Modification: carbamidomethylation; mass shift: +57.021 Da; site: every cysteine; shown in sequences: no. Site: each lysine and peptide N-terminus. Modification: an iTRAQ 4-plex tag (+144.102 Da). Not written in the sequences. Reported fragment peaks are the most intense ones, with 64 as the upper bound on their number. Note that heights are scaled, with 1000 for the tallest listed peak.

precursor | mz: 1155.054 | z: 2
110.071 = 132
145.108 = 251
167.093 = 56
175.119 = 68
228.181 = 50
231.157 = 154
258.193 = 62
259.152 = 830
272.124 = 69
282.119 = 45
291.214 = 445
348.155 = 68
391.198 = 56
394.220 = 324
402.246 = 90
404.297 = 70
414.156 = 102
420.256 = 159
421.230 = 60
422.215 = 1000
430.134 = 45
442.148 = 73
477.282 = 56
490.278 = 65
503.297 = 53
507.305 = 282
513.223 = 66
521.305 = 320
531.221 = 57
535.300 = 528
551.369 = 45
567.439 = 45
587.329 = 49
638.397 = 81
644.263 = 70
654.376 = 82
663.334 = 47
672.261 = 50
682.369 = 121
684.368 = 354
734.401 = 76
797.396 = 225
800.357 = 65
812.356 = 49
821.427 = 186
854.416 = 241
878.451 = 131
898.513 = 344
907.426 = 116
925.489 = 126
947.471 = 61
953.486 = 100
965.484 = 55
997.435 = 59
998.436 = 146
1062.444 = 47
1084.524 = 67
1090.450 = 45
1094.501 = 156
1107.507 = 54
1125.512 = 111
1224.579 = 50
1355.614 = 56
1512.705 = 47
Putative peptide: NYIFDGVMVCSGHYTEK with an M+1 precursor, strong
Modified residues: only the fixed ones | Monoisotopic mass: 2307.0908 Da | Matched intensity: 74% | Neutral mass: 2308.093 Da (M+1 peak)
Ions assigned: 110.07 = immonium H, 145.11 = whole tag, 231.16 = a1, 259.15 = b1, 272.12 = int DGV, 282.12 = int SGH, 291.21 = y1, 394.22 = a2, 402.25 = y2-H2O, 420.26 = y2, 422.22 = b2, 442.15 = int CSGH, 503.30 = y3-H2O, 507.31 = a3, 521.31 = y3, 531.22 = int HYTE, 535.30 = b3, 654.38 = a4, 682.37 = b4, 684.37 = y4, 797.40 = b5, 821.43 = y5, 854.42 = b6, 878.45 = y6, 925.49 = a7, 947.47 = y7-H2O, 953.49 = b7, 965.48 = y7, 1084.52 = b8, 1107.51 = y8-H2O, 1125.51 = y8, 1224.58 = y9, 1355.61 = y10

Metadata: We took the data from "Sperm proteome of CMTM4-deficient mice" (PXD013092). The sample originates from Mus musculus. Recorded for this sample: material: sperm; itraq mix: Cmtm4 knockout and wild type. Protein digestion was performed with trypsin. The instrument was Q Exactive.